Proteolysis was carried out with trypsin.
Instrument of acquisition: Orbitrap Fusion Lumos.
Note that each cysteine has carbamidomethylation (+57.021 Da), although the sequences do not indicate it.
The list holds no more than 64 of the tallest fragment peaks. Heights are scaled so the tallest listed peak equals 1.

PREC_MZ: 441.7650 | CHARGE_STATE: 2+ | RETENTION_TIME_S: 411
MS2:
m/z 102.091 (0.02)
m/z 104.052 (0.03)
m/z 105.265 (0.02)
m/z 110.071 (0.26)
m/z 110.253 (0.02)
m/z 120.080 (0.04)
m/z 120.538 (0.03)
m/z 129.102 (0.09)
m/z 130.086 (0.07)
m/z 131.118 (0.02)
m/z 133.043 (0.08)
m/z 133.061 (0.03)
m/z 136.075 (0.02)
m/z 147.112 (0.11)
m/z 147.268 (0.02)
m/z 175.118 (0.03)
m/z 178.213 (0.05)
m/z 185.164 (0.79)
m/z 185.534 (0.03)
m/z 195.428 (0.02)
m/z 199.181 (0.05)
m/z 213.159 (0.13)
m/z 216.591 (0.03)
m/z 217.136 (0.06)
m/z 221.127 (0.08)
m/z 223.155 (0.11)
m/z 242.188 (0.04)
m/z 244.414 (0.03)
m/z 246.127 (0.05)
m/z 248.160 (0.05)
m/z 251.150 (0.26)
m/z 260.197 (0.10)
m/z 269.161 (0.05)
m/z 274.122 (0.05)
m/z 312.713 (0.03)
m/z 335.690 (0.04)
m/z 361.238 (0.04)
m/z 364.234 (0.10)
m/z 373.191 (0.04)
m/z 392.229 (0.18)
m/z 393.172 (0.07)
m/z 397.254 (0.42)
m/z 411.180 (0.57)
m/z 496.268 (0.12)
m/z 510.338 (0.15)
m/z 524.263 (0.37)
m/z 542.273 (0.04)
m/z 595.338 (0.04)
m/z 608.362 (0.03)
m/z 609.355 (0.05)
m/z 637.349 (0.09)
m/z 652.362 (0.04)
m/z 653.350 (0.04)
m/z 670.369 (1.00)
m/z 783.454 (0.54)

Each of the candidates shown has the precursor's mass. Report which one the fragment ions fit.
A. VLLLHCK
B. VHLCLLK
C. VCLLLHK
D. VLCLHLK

VLCLHLK, candidate D. The b and y ions that match come to 6 for A, 4 for B, 6 for C and 10 for D.

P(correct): 99%
Marked peaks: H immonium (110.071) | y1-H2O (129.102) | y1-NH3 (130.086) | C(cam) immonium (133.043) | y1 (147.112) | a2 (185.164) | b2 (213.159) | int LH-CO (223.155) | int LC-CO (246.127) | int LH (251.150) | y2 (260.197) | int LC (274.122) | y5^2 (335.690) | int LHL (364.234) | b3 (373.191) | y6^2 (392.229) | y3 (397.254) | int CLH (411.180) | y4 (510.338) | int LCLH (524.263) | y5-NH3 (653.350) | y5 (670.369) | y6 (783.454)